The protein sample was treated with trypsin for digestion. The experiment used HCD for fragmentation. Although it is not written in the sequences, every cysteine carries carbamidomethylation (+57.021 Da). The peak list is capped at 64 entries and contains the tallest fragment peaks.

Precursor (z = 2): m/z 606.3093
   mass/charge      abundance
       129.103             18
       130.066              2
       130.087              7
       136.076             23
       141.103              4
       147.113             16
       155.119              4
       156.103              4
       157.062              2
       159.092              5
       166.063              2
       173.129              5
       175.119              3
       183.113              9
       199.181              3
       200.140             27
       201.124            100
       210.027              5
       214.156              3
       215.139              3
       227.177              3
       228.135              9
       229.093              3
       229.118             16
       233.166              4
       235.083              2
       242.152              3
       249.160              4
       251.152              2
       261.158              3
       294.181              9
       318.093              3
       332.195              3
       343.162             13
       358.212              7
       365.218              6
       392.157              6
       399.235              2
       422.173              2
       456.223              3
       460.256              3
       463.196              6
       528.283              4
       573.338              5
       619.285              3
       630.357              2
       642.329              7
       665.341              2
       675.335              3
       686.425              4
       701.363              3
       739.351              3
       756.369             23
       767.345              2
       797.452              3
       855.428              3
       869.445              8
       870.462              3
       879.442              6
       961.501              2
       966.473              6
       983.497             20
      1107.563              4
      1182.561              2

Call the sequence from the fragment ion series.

Given a precursor m/z of 606.3093 and a charge of 2+, the neutral mass equals 1210.604 Da.

y fragments, read from the C-terminus, starting with one water and one proton (19.018):
y1 147.113: +128.095 = K
y2 294.181: +147.068 = F
y3 365.218: +71.037 = A
y4 528.283: +163.065 = Y
y5 642.329: +114.046 = N
y6 756.369: +114.040 = N
y7 869.445: +113.076 = L/I
y8 983.497: +114.052 = N
What is left from the last y ion to MH+: 228.11 = a gap consistent with D + L/I, or E + V

We read the b series from the N-terminus, starting from a proton (1.007):
b2 229.118: +228.111 = a gap consistent with D + L/I, or E + V, or M + P
b3 343.162: +114.044 = N

What the steps support is [228.111]NLNNYAFK; they leave the rest open. Each L may be isoleucine.

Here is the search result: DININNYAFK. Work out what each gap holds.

The gap of 228.111 is DI, calculated 228.111.
Total: 1210.598 Da calculated, 1210.604 Da from the precursor.

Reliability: high
Assigned peaks:
  129.103 y1-H2O
  130.087 y1-NH3
  136.076 immonium Y
  147.113 y1
  200.140 internal IN-CO
  201.124 a2
  228.135 internal IN
  229.093 internal NN
  229.118 b2
  294.181 y2
  343.162 b3
  365.218 y3
  392.157 internal NNY
  456.223 internal NINN
  463.196 internal NNYA
  528.283 y4
  642.329 y5
  756.369 y6
  869.445 y7
  966.473 y8-NH3
  983.497 y8